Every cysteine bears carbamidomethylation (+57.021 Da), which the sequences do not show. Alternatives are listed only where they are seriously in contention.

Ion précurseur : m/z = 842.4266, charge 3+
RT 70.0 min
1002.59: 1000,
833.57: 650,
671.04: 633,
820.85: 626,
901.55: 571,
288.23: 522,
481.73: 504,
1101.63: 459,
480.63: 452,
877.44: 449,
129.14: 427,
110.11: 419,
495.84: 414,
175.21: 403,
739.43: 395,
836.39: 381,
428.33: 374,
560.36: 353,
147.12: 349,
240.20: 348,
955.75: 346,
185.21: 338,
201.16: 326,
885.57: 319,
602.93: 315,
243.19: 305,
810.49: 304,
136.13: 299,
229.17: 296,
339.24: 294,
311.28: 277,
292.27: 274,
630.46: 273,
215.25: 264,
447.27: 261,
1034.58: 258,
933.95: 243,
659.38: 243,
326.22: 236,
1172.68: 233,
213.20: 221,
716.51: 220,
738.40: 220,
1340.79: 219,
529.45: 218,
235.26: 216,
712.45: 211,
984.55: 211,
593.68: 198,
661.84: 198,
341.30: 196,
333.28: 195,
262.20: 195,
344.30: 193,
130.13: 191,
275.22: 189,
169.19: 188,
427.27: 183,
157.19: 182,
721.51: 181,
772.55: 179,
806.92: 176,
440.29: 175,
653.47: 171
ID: unassigned
Observed mass: 2524.258 Da

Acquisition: Conditions of this sample: organism: Salmonella enterica serovar Typhimurium; material: cells; medium: M9CA medium with glucose. Cleavage enzyme: trypsin. The mass spectrometer was Orbitrap Fusion Lumos. Fragment masses are of low resolution, good to about 0.5 m/z.